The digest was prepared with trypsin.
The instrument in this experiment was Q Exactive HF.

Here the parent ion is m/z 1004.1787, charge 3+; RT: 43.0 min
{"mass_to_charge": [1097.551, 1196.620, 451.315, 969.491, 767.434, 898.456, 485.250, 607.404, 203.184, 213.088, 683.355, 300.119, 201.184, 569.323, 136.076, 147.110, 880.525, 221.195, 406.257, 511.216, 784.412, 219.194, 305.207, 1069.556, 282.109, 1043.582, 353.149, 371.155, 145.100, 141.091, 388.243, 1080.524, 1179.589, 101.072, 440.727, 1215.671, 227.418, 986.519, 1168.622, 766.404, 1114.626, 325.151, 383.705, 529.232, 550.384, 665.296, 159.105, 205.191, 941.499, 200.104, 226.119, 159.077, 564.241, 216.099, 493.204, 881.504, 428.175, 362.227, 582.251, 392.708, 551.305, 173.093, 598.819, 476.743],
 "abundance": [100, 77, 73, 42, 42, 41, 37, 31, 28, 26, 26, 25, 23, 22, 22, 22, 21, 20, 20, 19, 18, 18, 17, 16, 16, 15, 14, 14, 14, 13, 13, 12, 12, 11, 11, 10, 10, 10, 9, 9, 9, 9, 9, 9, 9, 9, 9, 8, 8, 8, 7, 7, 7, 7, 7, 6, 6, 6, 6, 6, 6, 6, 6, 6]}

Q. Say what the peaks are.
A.
mz,ion
451.32,y1 +K(+304.21)
550.38,y2 +V
607.40,y3 +G
767.43,y4 +C(+57.02)
880.53,y5 +L
1043.58,y6 +Y
1114.63,y7 +A
1215.67,y8 +T
406.26,b1 +(+304.21)-T
569.32,b2 +Y
683.36,b3 +N
784.41,b4 +T
898.46,b5 +N
969.49,b6 +A
1097.55,b7 +Q
1196.62,b8 +V
551.31,b2-H2O
766.40,b4-H2O
1080.52,b7-NH3
1179.59,b8-NH3
941.50,a6
1069.56,a7
1168.62,a8
159.08,internal SA
173.09,internal TA
200.10,internal AQ
213.09,internal PD
216.10,internal NT
282.11,internal PDS-H2O
300.12,internal PDS
371.16,internal PDSA
428.18,internal PDSAG
493.20,internal YNTN
101.07,immonium Q
136.08,immonium Y

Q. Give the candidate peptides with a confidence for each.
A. (+304.21)-TYNTNAQVPDSAGTATAYLC(+57.02)GVK(+304.21)
How sure: 99%
Next best: none found